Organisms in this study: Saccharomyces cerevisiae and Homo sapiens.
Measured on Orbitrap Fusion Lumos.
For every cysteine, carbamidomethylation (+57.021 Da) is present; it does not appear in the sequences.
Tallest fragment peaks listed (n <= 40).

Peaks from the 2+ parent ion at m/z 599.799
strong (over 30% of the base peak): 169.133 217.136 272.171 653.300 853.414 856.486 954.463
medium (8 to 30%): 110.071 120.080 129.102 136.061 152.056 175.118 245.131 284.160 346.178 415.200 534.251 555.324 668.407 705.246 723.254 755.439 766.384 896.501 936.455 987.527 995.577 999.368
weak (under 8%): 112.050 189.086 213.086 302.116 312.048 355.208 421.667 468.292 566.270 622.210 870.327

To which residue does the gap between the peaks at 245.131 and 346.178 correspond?
A difference of 101.047 is observed; it matches threonine (T), residue mass 101.048.

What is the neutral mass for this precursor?
It is 1197.583 Da, since (m/z − 1.00728) × 2 gives that value.

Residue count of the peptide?
The peptide is 10 residues long.

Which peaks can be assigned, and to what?
175.118 -> y1, 189.086 -> int. TS, 217.136 -> a2, 245.131 -> b2, 272.171 -> y2, 346.178 -> b3, 355.208 -> y3-H3PO4, 415.200 -> b4-H2O, 468.292 -> y4-H3PO4, 534.251 -> y9-H2O++, 555.324 -> y5-H3PO4, 566.270 -> y4, 653.300 -> y5, 668.407 -> y6-H3PO4, 755.439 -> y7-H3PO4, 766.384 -> y6, 853.414 -> y7, 856.486 -> y8-H3PO4, 936.455 -> y8-H2O, 954.463 -> y8, 987.527 -> y9-H3PO4

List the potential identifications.
1. LMTSISLT(ph)PR 0.99

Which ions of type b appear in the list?
b2 and b3.

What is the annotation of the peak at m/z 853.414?
m/z 853.414, ion y7, the last 7 residues (SISLTPR), charge 1+.